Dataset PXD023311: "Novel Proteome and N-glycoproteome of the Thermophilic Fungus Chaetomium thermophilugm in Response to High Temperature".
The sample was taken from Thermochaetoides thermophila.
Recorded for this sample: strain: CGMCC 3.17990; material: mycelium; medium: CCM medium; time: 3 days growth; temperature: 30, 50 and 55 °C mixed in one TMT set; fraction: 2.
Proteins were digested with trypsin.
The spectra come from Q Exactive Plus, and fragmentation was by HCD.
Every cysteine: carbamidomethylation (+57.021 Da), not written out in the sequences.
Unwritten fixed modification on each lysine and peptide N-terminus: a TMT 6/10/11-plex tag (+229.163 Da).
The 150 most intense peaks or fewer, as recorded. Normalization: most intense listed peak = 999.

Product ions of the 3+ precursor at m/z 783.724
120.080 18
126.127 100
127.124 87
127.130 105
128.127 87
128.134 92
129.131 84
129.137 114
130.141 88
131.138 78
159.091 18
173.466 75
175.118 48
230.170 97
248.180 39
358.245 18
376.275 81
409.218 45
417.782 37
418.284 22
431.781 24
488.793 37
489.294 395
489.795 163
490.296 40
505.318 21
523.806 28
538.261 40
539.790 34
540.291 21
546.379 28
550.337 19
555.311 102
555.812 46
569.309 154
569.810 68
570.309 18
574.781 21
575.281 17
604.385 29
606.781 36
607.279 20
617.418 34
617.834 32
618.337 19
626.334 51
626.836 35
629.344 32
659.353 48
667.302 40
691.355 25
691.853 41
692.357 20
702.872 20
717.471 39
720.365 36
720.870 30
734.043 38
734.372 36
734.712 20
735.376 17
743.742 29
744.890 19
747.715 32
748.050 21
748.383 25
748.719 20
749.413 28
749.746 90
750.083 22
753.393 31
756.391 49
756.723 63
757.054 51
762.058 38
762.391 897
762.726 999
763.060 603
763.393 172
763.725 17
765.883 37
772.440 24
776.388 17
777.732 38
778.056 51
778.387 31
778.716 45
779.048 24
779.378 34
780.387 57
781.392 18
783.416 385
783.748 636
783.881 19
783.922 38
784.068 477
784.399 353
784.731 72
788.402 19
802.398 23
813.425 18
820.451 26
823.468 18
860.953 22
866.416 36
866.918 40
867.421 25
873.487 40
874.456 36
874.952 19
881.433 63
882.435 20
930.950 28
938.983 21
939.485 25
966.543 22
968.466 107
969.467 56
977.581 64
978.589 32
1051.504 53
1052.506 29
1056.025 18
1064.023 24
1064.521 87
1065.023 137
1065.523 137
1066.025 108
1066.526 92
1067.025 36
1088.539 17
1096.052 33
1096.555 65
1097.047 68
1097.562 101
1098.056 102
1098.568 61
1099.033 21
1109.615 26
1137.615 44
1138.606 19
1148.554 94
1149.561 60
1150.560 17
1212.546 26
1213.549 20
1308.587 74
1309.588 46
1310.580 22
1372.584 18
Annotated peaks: 120.080: F immonium, 126.127: reporter, 127.124: reporter, 127.130: reporter, 128.127: reporter, 128.134: reporter, 129.131: reporter, 129.137: reporter, 130.141: reporter, 131.138: reporter, 175.118: y1, 230.170: whole tag, 358.245: b3^2, 409.218: y3, 431.781: b4^2, 489.294: b5^2, 489.795: b5^2 isotope, 490.296: b5^2 2nd isotope, 538.261: y4, 569.309: b6^2, 569.810: b6^2 isotope, 570.309: b6^2 2nd isotope, 574.781: y10-64^2, 575.281: y10-64^2 isotope, 606.781: y10^2, 607.279: y10^2 isotope, 617.834: b7^2, 618.337: b7^2 isotope, 667.302: y5, 691.355: b8^2, 691.853: b8^2 isotope, 692.357: b8^2 2nd isotope, 762.391: prec-64^3, 762.726: prec-64^3 isotope, 763.060: prec-64^3 2nd isotope, 763.393: prec-64^3 3rd isotope, 776.388: b10-18^2, 778.056: prec-17^3, 778.387: prec-17^3 isotope, 778.716: prec-17^3 2nd isotope, 779.048: prec-17^3 3rd isotope, 780.387: y6, 781.392: y6 isotope, 881.433: y7, 882.435: y7 isotope, 968.466: y8, 969.467: y8 isotope, 977.581: b5, 978.589: b5 isotope, 1051.504: y9-64, 1052.506: y9-64 isotope, 1109.615: a6, 1137.615: b6, 1148.554: y10-64, 1149.561: y10-64 isotope, 1150.560: y10-64 2nd isotope, 1212.546: y10, 1213.549: y10 isotope, 1308.587: y11-64, 1309.588: y11-64 isotope, 1310.580: y11-64 2nd isotope, 1372.584: y11
Top hit: KAGFDCPM[+15.9949]STLEESFR
ID confidence: near certain, 99%
Formula: C96[13C]8H163N23[15N]2O32S2; Calculated monoisotopic mass: 2348.1546 Da; Intensity explained: 53%; Bond coverage: 12 of 15; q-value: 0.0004; Protein: NmrA-like domain-containing protein (CTHT_0072310, G0SFV9); Location: 326-341; Organism: Chaetomium thermophilum; Precursor neutral mass: 2348.150 Da; Residues the ladder does not order: K1-G3, S14-F15